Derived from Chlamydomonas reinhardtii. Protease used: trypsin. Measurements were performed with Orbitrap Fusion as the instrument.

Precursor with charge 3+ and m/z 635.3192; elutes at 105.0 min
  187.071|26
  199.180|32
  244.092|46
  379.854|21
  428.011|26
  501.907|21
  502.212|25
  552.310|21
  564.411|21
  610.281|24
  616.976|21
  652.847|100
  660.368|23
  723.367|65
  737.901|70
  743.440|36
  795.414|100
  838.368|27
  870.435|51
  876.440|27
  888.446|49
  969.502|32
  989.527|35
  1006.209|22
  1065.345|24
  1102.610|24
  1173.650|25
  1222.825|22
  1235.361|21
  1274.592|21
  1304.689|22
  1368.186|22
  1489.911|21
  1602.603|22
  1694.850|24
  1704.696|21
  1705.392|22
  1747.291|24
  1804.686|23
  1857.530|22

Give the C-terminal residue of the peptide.
R, that is, arginine.

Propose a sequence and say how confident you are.
AGDADGIMALLTDKEVER [0.99]

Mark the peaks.
244.092 [b3], 652.847 [y11²⁺], 660.368 [y5], 737.901 [y13²⁺], 795.414 [y14²⁺], 876.440 [y7], 888.446 [y16²⁺], 989.527 [y8], 1102.610 [y9], 1173.650 [y10], 1304.689 [y11]
Another precursor seems to contribute: EGIVFLSNFDK, charge 2, m/z 634.83; its peaks: 187.071 [b2], 610.281 [y5], 723.367 [y6], 870.435 [y7], 969.502 [y8]